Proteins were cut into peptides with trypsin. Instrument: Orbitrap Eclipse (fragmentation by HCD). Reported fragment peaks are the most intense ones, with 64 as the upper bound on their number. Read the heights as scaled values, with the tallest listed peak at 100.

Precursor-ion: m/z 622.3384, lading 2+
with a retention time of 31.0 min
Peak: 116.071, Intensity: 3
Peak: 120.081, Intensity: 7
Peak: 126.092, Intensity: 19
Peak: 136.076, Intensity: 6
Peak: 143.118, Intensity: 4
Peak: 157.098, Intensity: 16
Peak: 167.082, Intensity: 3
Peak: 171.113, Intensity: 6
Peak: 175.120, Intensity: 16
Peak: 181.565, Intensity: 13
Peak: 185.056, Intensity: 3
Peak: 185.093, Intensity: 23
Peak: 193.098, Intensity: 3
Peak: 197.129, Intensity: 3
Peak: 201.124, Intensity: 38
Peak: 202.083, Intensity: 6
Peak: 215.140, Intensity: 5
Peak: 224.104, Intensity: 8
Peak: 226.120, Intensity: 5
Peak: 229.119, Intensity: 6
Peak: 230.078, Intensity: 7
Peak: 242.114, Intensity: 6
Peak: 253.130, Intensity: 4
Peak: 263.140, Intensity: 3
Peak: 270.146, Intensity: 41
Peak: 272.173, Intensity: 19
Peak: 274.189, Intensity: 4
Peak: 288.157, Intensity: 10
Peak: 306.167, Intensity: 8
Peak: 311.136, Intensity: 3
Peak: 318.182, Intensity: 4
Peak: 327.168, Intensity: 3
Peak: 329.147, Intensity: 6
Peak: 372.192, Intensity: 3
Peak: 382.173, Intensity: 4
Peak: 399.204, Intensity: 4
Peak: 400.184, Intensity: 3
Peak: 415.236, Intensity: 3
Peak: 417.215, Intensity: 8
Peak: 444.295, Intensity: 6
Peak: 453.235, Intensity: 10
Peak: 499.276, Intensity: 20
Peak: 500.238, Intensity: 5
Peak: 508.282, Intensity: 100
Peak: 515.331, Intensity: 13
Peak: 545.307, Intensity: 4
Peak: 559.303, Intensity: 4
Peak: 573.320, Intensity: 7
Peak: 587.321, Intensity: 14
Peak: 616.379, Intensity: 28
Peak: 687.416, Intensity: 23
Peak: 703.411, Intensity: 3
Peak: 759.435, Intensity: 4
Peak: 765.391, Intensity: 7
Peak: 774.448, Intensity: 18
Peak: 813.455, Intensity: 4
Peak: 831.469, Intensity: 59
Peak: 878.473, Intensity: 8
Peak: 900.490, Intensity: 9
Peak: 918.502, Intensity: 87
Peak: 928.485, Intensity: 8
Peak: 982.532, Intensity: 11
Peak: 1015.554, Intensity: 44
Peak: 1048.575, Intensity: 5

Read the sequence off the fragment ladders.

A neutral mass of 1242.662 Da follows from the precursor at m/z 622.3384 with charge 2+.

y ladder (C-terminus first), start = water + proton (19.018):
y1 175.120: +156.102 = R
y2 274.189: +99.069 = V
y 444.295: +170.106 = possibly A + V, or G + L/I (order not shown)
y 515.331: +71.036 = A
y 616.379: +101.048 = T
y 687.416: +71.037 = A
y 774.448: +87.032 = S
y 831.469: +57.021 = G
y 918.502: +87.033 = S
y 1015.554: +97.052 = P
Delta mass, final y ion to intact peptide (MH+): 228.12 = possibly D + L/I, or E + V (order not shown)

Reading, N- to C-terminus: <228.12>PSGSATA<170.106>VR (unresolved stretches are given as masses).

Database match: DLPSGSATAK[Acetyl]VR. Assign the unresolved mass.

- DL: calculated 228.111, observed 228.12
- K[Acetyl]: calculated 170.106, observed 170.106
Its calculated mass is 1242.657 Da, and the precursor gives 1242.662.

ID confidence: 0.99
Assigned peaks: 126.092 is imm. K(ac)-NH3, 143.118 is imm. K(ac), 157.098 is internal PS-CO, 167.082 is internal PS-H2O, 175.120 is y1, 185.093 is internal PS, 201.124 is a2, 224.104 is internal PSG-H2O, 229.119 is b2, 242.114 is internal PSG, 274.189 is y2, 329.147 is internal PSGS, 400.184 is internal PSGSA, 444.295 is y3, 499.276 is y10-H2O^2, 508.282 is y10^2, 515.331 is y4, 616.379 is y5, 687.416 is y6, 774.448 is y7, 813.455 is y8-H2O, 831.469 is y8, 900.490 is y9-H2O, 918.502 is y9, 1015.554 is y10